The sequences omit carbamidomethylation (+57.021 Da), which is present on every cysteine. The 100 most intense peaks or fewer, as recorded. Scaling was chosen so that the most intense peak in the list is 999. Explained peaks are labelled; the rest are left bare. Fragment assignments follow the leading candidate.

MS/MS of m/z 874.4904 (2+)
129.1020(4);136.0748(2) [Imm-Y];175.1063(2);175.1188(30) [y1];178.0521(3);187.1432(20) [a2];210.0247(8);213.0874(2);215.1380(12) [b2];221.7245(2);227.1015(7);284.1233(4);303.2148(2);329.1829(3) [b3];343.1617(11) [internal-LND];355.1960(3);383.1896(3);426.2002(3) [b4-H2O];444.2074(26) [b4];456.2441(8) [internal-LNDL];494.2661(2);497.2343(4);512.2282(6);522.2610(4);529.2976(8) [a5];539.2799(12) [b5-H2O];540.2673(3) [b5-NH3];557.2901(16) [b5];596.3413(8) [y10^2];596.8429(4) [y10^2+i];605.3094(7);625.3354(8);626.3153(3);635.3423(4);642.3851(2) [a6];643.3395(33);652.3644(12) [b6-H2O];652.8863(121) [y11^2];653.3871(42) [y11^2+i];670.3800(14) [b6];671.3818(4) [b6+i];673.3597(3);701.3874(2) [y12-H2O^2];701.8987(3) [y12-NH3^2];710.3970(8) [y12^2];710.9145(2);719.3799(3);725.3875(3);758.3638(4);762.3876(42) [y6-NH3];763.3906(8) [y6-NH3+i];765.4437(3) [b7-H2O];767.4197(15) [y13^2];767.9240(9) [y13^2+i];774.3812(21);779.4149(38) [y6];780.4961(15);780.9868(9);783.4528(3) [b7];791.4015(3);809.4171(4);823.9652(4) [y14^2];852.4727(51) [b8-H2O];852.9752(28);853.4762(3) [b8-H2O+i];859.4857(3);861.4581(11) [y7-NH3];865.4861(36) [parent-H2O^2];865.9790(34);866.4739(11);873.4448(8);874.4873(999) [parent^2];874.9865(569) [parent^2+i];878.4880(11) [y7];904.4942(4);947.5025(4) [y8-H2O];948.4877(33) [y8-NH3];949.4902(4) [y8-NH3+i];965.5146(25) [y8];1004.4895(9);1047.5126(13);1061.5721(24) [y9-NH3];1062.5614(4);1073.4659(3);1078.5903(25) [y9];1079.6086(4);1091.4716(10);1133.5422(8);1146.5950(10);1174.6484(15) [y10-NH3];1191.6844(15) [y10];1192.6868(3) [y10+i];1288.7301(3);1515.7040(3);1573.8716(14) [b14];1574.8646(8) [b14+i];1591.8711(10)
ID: TLNDLLLSVPSTYRR
P(correct): 99%
Formula: C77H130N22O24
Mass error: +2.0 ppm
Matched intensity: 87%
Cleavages seen: 10 of 14
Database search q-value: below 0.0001
Taxon: Pseudomonas aeruginosa
Observed mass: 1746.966 Da
Stretches of unproven order: P10-R14

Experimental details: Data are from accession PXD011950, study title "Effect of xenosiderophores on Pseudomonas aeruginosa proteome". Species: Pseudomonas aeruginosa PAO1. Peptides were produced with trypsin as the protease. For these measurements the instrument was Q Exactive.